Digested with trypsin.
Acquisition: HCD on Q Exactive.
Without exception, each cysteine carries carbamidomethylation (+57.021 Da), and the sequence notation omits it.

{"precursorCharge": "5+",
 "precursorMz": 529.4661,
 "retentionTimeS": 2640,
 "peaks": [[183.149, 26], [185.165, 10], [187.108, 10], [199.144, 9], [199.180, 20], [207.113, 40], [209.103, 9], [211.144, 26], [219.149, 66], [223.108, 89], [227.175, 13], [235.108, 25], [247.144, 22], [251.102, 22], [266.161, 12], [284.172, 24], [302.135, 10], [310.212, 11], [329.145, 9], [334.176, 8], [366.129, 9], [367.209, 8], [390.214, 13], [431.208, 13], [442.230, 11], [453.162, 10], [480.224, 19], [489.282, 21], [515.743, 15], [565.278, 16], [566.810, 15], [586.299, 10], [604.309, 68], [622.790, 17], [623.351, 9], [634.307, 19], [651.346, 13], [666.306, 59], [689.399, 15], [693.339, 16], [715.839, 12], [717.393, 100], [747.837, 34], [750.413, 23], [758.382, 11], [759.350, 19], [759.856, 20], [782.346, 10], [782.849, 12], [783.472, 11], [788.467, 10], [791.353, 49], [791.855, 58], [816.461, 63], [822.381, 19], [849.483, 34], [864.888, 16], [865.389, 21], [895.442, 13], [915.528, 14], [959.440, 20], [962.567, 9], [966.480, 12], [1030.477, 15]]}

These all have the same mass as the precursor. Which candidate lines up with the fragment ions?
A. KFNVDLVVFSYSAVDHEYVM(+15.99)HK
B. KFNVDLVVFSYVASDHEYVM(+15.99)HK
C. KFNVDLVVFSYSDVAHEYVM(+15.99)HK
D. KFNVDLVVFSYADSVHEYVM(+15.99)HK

Answer: C, KFNVDLVVFSYSDVAHEYVM(+15.99)HK. Per candidate, the matched b and y ions number 17 for A, 16 for B, 20 for C and 16 for D.

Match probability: 99%
Labelled peaks: 284.172 = y2; 431.208 = y3; 693.339 = y5; 822.381 = y6; 959.440 = y7; 480.224 = y7++; 1030.477 = y8; 515.743 = y8++; 565.278 = y9++; 622.790 = y10++; 666.306 = y11++; 747.837 = y12++; 791.353 = y13++; 864.888 = y14++; 390.214 = b3; 489.282 = b4; 604.309 = b5; 717.393 = b6; 816.461 = b7; 915.528 = b8; 266.161 = y2-H2O; 367.209 = y3-CH4SO; 758.382 = y6-CH4SO; 895.442 = y7-CH4SO; 966.480 = y8-CH4SO; 634.307 = y11-CH4SO++; 715.839 = y12-CH4SO++; 759.350 = y13-CH4SO++; 782.346 = y13-H2O++; 586.299 = b5-H2O; 566.810 = b10-NH3++; 689.399 = a6; 788.467 = a7; 199.144 = internal VV; 207.113 = internal FS-CO; 209.103 = internal AH; 219.149 = internal VF-CO; 223.108 = internal SY-CO; 235.108 = internal FS; 247.144 = internal VF; 251.102 = internal SY; 302.135 = internal SDV; 329.145 = internal NVD; 334.176 = internal VFS; 366.129 = internal YSD; 442.230 = internal NVDL; 453.162 = internal SYSD; 759.856 = y13-CH4SO++ iso1; 782.849 = y13-H2O++ iso1; 791.855 = y13++ iso1; 865.389 = y14++ iso1